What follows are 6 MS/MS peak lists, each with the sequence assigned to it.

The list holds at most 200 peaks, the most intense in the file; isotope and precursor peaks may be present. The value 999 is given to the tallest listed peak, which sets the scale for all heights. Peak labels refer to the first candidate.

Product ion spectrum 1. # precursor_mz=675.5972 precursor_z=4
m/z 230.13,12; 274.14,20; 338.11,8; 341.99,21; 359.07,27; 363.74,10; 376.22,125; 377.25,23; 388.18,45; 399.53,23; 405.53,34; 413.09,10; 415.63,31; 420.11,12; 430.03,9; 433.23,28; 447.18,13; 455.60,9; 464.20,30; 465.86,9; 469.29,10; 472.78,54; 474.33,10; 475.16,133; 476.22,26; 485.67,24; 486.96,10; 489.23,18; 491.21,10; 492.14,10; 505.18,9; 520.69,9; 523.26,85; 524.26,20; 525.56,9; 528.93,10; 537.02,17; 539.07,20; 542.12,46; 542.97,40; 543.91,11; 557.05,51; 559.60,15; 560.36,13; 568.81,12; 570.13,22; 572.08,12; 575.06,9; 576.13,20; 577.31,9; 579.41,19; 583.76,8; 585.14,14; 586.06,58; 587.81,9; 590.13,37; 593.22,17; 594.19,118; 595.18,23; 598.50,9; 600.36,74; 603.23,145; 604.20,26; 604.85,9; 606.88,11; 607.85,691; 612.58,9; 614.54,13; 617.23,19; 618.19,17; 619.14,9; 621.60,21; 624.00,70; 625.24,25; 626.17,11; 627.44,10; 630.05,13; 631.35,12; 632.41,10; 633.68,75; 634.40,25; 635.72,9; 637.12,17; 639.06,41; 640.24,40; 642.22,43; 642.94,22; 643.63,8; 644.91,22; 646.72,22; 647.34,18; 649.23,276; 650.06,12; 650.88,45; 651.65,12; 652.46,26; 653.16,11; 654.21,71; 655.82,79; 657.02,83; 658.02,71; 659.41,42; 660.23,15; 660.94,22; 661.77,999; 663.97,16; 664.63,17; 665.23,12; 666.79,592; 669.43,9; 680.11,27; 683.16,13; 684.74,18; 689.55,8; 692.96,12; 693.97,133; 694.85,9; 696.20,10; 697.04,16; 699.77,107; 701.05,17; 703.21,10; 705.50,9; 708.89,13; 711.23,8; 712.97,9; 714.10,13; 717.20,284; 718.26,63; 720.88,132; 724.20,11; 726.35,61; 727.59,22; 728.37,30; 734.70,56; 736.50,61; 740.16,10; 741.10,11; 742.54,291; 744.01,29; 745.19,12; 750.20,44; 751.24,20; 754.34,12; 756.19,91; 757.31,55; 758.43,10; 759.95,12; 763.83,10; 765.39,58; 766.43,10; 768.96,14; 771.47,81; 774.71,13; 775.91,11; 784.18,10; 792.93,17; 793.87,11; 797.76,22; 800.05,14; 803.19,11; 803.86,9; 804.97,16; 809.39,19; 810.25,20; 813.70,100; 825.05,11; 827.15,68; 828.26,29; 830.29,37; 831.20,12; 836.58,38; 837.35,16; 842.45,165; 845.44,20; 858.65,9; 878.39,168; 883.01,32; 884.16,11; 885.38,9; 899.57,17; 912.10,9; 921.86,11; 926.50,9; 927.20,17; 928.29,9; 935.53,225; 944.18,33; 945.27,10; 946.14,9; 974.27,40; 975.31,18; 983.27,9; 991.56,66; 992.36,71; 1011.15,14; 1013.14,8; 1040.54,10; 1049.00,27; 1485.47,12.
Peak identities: 388.18: y3 +NVR | 475.16: y4 +S | 603.23: y5 +Q | 717.20: y6 +N | 830.29: y7 +L | 726.35: b4 | 607.85: b6++ +MK(tmt) | 720.88: b8++ +PE | 813.70: b9++ +W | 878.39: b10++ +E | 935.53: b11++ +N | 1049.00: b13++ +LN | 464.20: a2 | 476.22: y4 iso1 | 604.20: y5 iso1 | 718.26: y6 iso1 | 831.20: y7 iso1
Candidate: (tmt)-DFFSMK(tmt)PEWENLNQSNVR - 99%
Formula: C115[13C]8H185N29[15N]2O35S; Monoisotopic mass: 2698.3579 Da; Share of listed intensity explained: 25%; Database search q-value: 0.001; Stretches of unproven order: D1-S4, M5-K6, P7-E8, N16-R18

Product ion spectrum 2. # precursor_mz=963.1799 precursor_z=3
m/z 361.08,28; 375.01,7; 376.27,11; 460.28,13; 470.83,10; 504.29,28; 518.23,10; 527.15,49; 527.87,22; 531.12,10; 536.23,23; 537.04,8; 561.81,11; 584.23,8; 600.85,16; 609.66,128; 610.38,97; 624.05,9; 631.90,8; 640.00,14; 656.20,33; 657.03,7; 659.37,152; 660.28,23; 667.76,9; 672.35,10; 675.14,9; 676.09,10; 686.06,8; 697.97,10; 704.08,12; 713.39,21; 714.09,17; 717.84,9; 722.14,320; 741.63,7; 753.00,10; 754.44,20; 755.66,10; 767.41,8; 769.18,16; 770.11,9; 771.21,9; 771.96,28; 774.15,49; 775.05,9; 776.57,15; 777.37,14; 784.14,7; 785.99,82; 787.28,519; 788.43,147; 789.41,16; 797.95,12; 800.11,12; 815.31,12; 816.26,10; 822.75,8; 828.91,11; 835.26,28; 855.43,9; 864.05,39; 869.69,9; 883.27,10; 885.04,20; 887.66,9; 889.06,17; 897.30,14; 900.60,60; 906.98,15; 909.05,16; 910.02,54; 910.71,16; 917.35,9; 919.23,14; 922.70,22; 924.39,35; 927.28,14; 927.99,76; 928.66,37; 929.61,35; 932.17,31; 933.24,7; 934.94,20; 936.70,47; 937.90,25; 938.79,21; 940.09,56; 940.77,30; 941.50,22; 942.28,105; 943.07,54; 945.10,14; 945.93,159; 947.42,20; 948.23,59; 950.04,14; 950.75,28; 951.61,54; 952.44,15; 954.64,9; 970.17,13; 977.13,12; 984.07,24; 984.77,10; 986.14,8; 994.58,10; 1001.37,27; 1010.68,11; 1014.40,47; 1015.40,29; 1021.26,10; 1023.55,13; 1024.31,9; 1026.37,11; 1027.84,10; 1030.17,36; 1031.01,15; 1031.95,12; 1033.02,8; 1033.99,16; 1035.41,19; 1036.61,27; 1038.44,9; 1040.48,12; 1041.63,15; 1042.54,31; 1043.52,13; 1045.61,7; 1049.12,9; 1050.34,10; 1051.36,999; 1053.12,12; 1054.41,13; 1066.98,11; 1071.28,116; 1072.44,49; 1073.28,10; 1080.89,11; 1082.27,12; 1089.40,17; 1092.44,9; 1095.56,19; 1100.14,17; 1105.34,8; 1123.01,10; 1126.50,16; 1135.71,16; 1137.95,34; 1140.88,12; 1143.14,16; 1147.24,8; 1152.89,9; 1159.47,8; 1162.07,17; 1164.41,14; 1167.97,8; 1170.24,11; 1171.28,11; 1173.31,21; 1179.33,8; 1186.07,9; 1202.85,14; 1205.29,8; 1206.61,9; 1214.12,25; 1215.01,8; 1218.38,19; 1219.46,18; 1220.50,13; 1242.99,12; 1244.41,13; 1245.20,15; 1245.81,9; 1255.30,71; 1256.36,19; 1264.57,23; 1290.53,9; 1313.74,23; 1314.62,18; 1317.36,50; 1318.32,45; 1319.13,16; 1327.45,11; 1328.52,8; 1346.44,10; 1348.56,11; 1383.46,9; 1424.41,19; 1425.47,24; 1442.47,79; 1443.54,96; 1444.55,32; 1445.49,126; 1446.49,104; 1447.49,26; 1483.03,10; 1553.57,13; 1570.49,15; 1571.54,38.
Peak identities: 361.08: y3 +VSR | 787.28: y7 | 1014.40: y9 +NI | 1442.47: y13 | 722.14: y13++ | 785.99: y14++ +Q | 835.26: y15++ +V | 774.15: b5 | 1071.28: b8 +PSL | 609.66: b9++ +F | 1317.36: b10 +V | 1445.49: b11 +Q | 1051.36: b17++ | 659.37: b4 or b10++ | 775.05: b5 iso1 | 788.43: y7 iso1 | 1015.40: y9 iso1 | 1072.44: b8 iso1 | 1318.32: b10 iso1 | 1446.49: b11 iso1
Candidate: (tmt)-SLTQDPSLFVQPTTENIPETVVSR - 90%
Formula: C124[13C]4H208N31[15N]O43; Monoisotopic mass: 2886.5178 Da; Share of listed intensity explained: 47%; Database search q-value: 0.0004; Stretches of unproven order: S1-D5, P6-L8, P12-E15, N16-I17, P18-V21, V22-R24

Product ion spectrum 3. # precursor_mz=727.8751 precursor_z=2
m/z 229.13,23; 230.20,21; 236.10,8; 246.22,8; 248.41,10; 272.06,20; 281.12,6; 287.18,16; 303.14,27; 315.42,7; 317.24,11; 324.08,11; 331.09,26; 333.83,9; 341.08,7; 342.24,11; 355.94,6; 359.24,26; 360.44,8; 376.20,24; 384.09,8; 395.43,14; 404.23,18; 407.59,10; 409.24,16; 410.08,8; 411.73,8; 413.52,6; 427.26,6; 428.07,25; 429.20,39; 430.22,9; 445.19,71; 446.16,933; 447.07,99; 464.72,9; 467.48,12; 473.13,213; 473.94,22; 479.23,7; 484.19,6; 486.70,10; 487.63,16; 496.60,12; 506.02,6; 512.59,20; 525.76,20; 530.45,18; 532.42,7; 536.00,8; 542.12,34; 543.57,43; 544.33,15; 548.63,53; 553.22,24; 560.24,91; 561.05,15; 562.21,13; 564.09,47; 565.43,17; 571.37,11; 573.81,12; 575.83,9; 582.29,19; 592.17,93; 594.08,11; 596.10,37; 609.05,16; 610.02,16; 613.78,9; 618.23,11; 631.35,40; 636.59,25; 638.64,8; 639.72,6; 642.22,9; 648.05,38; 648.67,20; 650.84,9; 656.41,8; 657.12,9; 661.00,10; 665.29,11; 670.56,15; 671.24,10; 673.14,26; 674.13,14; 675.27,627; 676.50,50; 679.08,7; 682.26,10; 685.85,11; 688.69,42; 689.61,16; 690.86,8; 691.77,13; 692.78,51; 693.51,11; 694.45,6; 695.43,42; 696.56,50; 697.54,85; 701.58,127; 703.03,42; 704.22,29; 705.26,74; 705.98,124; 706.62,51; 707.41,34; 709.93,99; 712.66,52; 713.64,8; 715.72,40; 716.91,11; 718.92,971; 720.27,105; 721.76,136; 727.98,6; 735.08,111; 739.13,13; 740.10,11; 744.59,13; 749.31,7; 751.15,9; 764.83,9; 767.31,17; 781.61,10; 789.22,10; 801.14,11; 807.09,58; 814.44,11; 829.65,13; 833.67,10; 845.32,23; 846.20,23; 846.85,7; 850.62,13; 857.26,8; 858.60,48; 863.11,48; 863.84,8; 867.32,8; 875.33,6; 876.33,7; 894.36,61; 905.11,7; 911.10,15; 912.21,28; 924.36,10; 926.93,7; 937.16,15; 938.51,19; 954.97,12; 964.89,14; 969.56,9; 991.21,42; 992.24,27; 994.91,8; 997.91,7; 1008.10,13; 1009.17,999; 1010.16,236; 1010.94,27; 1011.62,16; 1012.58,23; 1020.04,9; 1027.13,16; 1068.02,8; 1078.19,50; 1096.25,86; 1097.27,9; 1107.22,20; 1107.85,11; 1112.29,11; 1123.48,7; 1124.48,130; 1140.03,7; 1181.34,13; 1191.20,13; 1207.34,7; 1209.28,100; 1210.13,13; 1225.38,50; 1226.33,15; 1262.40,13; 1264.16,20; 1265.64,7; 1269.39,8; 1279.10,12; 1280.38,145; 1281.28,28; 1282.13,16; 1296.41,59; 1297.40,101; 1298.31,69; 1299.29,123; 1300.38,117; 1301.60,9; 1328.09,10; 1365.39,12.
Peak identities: 446.16: y4 | 648.05: y6 +SD | 735.08: y7 +S | 863.11: y8 +Q | 1124.48: y10 +NF | 331.09: b1 +(tmt)-T | 445.19: b2 +N | 592.17: b3 +F | 720.27: b4 +Q | 807.09: b5 +S | 894.36: b6 +S | 1009.17: b7 +D | 1096.25: b8 +S | 1209.28: b9 +L | 1280.38: b10 +A | 845.32: y8-H2O | 846.20: y8-NH3 | 1107.22: y10-NH3 | 703.03: b4-NH3 | 991.21: b7-H2O | 1078.19: b8-H2O | 303.14: a1 | 564.09: a3 | 718.92: prec-H2O++ | 447.07: y4 iso1 | 1097.27: b8 iso1 | 1210.13: b9 iso1 | 1281.28: b10 iso1
Candidate: (tmt)-TNFQSSDSLAR - 99%
Formula: C58[13C]4H100N17[15N]O22; Monoisotopic mass: 1453.7364 Da; Share of listed intensity explained: 48%; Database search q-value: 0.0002; Stretches of unproven order: none

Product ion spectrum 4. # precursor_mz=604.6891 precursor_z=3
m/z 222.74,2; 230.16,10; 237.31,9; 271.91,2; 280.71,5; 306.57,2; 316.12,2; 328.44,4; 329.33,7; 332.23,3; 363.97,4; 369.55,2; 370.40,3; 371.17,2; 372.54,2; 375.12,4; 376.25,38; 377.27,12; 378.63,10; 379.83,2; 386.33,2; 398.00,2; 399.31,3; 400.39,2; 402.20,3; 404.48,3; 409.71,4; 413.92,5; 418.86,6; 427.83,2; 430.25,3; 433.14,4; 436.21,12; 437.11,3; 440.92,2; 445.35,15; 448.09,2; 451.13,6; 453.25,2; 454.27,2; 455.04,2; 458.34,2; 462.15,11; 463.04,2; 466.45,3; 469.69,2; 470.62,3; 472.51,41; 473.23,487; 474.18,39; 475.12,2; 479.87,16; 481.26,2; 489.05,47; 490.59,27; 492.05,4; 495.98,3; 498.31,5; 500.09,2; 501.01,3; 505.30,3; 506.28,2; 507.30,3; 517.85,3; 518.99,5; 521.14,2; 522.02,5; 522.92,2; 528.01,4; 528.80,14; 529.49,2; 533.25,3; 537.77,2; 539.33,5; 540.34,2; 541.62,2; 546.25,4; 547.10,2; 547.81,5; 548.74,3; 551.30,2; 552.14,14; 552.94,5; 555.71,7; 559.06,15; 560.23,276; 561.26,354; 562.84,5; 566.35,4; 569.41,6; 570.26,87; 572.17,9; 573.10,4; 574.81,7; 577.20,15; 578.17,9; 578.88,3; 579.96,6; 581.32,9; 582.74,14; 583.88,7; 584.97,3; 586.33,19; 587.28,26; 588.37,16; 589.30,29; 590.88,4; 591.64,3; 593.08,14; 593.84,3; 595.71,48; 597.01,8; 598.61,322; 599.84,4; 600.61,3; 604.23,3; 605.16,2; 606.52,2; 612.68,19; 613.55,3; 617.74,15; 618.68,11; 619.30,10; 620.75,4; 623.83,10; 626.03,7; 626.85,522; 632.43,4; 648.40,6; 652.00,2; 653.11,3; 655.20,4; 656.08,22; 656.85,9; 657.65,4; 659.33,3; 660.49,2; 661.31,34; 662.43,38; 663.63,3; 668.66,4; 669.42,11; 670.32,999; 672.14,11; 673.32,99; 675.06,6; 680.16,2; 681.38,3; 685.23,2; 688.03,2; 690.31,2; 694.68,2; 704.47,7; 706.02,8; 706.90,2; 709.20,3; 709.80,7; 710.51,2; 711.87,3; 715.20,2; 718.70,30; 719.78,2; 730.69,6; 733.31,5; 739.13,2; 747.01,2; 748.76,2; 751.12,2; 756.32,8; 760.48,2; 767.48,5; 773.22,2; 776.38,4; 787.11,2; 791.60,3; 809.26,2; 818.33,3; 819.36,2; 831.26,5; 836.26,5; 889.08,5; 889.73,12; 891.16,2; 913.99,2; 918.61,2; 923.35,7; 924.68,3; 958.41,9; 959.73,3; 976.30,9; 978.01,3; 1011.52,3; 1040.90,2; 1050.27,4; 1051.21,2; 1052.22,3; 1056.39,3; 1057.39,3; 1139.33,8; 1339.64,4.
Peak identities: 376.25: y1 +K(tmt) | 473.23: y2 +P | 560.23: y3 +S | 673.32: y4 +L | 570.26: b9++ | 626.85: b10++ +L | 670.32: b11++ +S | 718.70: b12++ +P | 561.26: b9-H2O++ | 661.31: b11-H2O++ | 598.61: prec-H2O+++ | 377.27: y1 iso1 | 474.18: y2 iso1
Candidate: (tmt)-VTSGTTLSYLSPK(tmt) - 90%
Formula: C76[13C]8H140N16[15N]2O25; Monoisotopic mass: 1811.0446 Da; Share of listed intensity explained: 74%; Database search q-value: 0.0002; Stretches of unproven order: V1-Y9

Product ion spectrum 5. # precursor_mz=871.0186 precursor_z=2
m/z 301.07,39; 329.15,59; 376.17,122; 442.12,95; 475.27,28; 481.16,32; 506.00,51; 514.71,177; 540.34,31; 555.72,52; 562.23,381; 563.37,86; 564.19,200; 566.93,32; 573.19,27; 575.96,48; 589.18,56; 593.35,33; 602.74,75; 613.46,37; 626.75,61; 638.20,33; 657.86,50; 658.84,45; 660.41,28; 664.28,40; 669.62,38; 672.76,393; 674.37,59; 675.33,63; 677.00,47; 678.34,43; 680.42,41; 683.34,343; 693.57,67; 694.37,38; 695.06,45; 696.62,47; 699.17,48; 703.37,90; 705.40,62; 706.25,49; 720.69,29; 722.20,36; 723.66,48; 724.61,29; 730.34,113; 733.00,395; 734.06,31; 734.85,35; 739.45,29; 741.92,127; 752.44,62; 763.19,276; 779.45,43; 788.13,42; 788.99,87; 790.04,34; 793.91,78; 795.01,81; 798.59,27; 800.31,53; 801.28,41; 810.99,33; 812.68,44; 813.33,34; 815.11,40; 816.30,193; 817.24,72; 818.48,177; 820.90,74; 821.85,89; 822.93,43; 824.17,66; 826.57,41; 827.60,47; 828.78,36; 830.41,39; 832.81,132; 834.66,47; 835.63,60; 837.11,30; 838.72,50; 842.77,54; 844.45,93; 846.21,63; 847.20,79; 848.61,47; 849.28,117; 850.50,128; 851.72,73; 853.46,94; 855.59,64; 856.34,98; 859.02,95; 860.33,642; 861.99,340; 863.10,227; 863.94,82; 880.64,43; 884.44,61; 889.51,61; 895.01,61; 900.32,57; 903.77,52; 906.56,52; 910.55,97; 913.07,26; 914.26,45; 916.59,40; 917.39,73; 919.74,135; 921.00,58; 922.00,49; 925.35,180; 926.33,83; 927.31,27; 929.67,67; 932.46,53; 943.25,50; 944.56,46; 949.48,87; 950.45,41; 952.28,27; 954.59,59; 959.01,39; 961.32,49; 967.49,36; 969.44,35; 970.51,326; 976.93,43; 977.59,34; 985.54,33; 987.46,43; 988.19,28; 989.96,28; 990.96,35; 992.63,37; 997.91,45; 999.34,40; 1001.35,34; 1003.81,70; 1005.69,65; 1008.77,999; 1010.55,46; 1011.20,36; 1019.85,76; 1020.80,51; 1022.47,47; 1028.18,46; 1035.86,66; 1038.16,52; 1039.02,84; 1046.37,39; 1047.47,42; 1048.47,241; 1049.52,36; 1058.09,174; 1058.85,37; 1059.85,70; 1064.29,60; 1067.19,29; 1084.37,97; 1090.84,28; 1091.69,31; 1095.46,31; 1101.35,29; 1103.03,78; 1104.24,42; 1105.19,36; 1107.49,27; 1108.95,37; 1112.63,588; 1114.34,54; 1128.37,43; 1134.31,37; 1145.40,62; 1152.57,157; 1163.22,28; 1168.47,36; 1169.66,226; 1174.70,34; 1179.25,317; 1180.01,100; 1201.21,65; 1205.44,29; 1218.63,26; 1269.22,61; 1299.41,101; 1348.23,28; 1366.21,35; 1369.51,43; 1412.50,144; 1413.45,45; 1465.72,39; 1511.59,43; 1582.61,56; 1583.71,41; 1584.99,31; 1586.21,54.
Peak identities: 376.17: y1 +K(tmt) | 475.27: y2 +V | 562.23: y3 +S | 925.35: y6 +TFD | 1152.57: y8 +NI | 1299.41: y9 +F | 1412.50: y10 +L | 329.15: b1 +(tmt)-V | 442.12: b2 +L | 589.18: b3 +F | 703.37: b4 +N | 816.30: b5 +I | 917.39: b6 +T | 1179.25: b8 +FD | 1047.47: b7-NH3 | 301.07: a1 | 861.99: prec-H2O++ | 563.37: y3 iso1 | 817.24: b5 iso1 | 926.33: y6 iso1 | 1413.45: y10 iso1
Candidate: (tmt)-VLFNITFDSVK(tmt) - 90%
Formula: C77[13C]8H135N15[15N]2O21; Monoisotopic mass: 1740.0228 Da; Share of listed intensity explained: 16%; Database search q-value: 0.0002; Stretches of unproven order: F7-D8

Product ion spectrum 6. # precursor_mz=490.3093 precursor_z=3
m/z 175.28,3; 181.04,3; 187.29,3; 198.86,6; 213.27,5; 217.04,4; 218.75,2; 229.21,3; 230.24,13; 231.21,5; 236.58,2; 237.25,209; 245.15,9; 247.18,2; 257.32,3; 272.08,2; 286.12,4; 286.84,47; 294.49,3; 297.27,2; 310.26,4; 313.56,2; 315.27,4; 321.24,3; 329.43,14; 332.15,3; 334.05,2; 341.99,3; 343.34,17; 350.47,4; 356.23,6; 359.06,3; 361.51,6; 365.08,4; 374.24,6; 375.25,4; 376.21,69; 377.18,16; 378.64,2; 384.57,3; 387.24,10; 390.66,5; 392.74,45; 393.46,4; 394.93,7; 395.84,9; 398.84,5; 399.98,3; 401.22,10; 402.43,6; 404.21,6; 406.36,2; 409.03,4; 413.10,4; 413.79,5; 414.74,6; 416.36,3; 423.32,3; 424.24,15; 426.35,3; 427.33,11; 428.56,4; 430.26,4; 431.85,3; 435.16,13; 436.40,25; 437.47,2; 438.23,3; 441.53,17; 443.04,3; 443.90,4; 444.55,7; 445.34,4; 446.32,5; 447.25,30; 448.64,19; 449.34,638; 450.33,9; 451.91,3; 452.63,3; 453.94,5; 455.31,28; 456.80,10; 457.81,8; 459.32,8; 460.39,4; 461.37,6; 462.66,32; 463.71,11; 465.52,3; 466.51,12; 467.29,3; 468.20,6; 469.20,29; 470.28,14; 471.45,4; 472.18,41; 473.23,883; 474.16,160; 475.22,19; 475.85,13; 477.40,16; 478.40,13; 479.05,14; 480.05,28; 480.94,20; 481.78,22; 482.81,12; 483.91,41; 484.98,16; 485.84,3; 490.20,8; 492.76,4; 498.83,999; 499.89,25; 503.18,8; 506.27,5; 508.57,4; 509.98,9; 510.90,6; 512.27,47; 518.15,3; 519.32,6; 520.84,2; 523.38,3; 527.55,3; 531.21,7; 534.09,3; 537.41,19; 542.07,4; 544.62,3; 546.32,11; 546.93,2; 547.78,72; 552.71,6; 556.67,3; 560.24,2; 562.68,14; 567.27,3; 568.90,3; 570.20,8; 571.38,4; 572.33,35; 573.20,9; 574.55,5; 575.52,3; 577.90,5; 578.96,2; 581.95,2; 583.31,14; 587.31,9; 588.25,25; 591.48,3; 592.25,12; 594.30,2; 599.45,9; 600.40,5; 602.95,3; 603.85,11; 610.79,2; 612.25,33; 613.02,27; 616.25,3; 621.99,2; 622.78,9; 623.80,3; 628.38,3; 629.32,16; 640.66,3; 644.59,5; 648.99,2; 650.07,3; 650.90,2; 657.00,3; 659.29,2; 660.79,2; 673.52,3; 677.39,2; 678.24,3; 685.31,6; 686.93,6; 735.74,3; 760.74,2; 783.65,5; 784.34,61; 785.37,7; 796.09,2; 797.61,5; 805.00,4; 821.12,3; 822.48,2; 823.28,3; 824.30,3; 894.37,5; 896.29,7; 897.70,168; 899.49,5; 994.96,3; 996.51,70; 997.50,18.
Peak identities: 376.21: y1 +K(tmt) | 473.23: y2 +P | 237.25: y2++ | 572.33: y3 +V | 286.84: y3++ | 588.25: b4 | 784.34: b6 +PV | 897.70: b7 +L | 449.34: b7++ | 996.51: b8 +V | 498.83: b8++ | 455.31: y2-H2O | 377.18: y1 iso1 | 474.16: y2 iso1 | 573.20: y3 iso1 | 785.37: b6 iso1 | 997.50: b8 iso1
Candidate: (tmt)-EGTAPVLVPK(tmt) - 99%
Formula: C62[13C]8H119N13[15N]2O18; Monoisotopic mass: 1467.9067 Da; Share of listed intensity explained: 70%; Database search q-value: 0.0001; Stretches of unproven order: E1-A4, P5-V6

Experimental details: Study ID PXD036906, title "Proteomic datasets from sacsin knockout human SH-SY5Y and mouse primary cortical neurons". Sample source (organism): Mus musculus. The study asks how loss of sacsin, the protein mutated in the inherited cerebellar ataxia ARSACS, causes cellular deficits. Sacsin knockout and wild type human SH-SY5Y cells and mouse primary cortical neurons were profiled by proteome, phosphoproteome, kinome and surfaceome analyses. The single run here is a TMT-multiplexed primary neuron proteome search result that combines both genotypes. Proteolysis was carried out with trypsin. These are CID spectra. Fragment m/z values are accurate only to about 0.5.